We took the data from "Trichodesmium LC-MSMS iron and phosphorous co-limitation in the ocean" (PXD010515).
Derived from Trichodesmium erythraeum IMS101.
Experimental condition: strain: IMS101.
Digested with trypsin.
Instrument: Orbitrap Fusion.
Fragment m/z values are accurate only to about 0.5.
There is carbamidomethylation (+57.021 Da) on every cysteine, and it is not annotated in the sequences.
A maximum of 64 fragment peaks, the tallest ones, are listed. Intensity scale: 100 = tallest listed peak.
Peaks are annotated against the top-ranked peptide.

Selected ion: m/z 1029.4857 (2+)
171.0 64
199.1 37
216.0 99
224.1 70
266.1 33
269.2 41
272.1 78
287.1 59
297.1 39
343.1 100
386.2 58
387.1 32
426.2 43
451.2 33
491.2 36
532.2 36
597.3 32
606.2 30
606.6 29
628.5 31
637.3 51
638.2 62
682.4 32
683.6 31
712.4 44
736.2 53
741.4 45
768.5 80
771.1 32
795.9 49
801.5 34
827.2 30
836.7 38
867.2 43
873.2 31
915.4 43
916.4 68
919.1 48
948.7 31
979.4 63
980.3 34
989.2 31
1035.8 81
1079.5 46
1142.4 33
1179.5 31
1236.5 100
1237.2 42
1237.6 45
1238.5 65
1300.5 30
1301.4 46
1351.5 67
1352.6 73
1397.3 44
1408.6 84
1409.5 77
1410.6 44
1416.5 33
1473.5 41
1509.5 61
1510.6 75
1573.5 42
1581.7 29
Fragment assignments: [(272.1, "y2"), (343.1, "y3"), (637.3, "y5"), (736.2, "y6"), (979.4, "y8"), (1142.4, "y9"), (1300.5, "y11"), (199.1, "b2"), (916.4, "b10"), (1079.5, "b11"), (980.3, "y8 iso1")]
Matches: {"VVSQATGDGTYNEVFM[+15.9949]APR": "99%"}
PTMs: oxidation on M16
Molecular formula: C88H136N24O31S
Monoisotopic mass: 2056.9524 Da
Precursor mass error: +2.2 ppm
Share of listed intensity explained: 19%
Backbone bonds with an ion: 8 of 18
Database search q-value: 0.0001
Precursor neutral mass: 2056.957 Da
Residues whose order the peaks leave open: S3-D8, G9-T10, N12-E13, F15-M16, P18-R19